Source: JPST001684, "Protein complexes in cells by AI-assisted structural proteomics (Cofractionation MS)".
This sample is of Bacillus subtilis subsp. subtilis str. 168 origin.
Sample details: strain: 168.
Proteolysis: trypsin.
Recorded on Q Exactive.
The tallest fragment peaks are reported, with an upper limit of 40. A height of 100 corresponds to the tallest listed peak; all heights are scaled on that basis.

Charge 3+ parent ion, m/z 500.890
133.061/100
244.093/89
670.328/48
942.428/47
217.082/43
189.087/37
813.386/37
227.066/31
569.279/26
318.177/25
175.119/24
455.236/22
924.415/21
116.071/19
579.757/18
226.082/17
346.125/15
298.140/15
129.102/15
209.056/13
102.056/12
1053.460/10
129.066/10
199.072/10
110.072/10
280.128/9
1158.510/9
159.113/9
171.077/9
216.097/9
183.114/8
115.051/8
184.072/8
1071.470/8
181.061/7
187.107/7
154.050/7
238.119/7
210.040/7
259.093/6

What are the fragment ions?
  244.093 b2
  670.328 y5
  942.428 y7
  217.082 int. SE
  189.087 int. SE-CO
  813.386 y6
  227.066 b2-NH3
  569.279 y4
  318.177 y2
  175.119 y1
  455.236 y3
  924.415 y7-H2O
  579.757 y9^2
  226.082 b2-H2O
  346.125 int. SEE
  102.056 Imm-E
  1053.460 y8-H2O
  199.072 int. SE-H2O
  110.072 Imm-H
  1158.510 y9
  159.113 int. VS-CO
  216.097 a2
  1071.470 y8
  187.107 int. VS
  259.093 int. EE

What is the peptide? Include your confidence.
DQVSEEE[Methyl]TNHE[Methyl]R
Assignment confidence: very likely, 85%

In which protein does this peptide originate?
Elongation factor Ts (tsf, P80700), residues 195 to 206.

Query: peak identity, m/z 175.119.
Identity of m/z 175.119: y1 - the last residue (R), charge 1+.